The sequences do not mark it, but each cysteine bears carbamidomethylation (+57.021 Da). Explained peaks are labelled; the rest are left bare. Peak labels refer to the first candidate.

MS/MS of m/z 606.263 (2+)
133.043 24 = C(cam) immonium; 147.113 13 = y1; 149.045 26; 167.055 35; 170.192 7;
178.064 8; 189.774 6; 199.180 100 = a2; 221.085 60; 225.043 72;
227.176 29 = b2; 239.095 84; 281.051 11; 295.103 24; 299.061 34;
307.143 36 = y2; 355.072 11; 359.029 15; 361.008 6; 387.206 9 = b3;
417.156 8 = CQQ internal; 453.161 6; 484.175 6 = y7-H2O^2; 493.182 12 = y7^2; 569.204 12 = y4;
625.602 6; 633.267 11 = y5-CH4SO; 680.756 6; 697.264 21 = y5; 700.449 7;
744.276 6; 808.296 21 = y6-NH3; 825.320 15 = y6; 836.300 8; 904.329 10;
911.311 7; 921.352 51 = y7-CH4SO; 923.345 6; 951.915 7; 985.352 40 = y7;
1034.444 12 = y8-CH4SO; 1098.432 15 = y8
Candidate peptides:
- IICQQM[Oxidation]DCK | 0.99
Modifications: oxidation on M6; Formula: C47H82N14O17S3; Explained intensity: 48%; Bonds covered: 7 of 8; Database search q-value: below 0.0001; Protein match: Uncharacterized protein (EHI_096670, C4LWH9); Protein positions: 2546-2554; Order not shown by the fragments: M6-D7

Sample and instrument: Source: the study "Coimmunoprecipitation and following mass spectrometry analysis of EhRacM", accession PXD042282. Derived from Entamoeba histolytica HM-1:IMSS. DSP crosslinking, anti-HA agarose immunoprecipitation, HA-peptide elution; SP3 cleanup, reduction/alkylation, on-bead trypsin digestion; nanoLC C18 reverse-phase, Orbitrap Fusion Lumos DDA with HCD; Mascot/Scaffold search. Experimental condition: strain: HM-1:IMSS; material: trophozoites; genotype: HA-EhRacM overexpression; treatment: DSP crosslinking; medium: BIS medium; extract: anti-HA co-immunoprecipitation eluate. For digestion, trypsin was used. Mass spectrometer used: Orbitrap Fusion Lumos.